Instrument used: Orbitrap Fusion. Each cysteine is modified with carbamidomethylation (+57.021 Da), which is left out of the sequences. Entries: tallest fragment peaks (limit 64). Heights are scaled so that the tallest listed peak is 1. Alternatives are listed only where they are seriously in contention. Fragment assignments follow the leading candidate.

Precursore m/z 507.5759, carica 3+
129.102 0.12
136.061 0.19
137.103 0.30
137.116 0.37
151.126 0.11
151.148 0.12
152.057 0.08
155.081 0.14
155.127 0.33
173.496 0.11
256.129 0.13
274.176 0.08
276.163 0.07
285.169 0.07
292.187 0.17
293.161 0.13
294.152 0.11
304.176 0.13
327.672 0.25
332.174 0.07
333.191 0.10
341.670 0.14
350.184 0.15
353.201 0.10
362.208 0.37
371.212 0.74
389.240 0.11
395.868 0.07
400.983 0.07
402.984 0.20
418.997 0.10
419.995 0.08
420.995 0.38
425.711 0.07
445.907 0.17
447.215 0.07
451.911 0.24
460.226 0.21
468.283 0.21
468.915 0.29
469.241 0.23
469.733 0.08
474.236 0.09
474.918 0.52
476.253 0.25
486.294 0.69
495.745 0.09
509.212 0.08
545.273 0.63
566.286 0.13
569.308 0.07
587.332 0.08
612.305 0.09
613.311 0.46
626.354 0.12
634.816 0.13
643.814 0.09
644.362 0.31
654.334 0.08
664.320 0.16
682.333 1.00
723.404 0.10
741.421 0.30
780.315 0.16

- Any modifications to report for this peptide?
  The answer is yes: phosphorylation on S1, a heavy SILAC label on R3 and a heavy SILAC label on K13.

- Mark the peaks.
  155.127 y1 +K[+8.0142]; 292.187 y2 +H; 389.240 y3 +P; 486.294 y4 +P; 587.332 y5 +T; 644.362 y6 +G; 741.421 y7 +P; 371.212 y7++; 451.911 y12+++; 780.315 b6; 137.116 y1-H2O; 274.176 y2-H2O; 468.283 y4-H2O; 285.169 y5-H2O++; 626.354 y6-H2O; 723.404 y7-H2O; 362.208 y7-H2O++; 333.191 b3-H3PO4; 545.273 b5-H3PO4; 682.333 b6-H3PO4; 341.670 b6-H3PO4++; 509.212 b9-H2O++; 566.286 b11-H3PO4++; 634.816 b12-H3PO4++; 474.918 p-H3PO4+++; 155.081 int. PG; 256.129 int. PGT; 332.174 int. PPH; 476.253 int. PR[+10.0083]PD; 613.311 int. PR[+10.0083]PDH

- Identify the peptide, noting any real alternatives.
  - S[+79.9663]PR[+10.0083]PDHPGTPPHK[+8.0142] - almost certain, 99%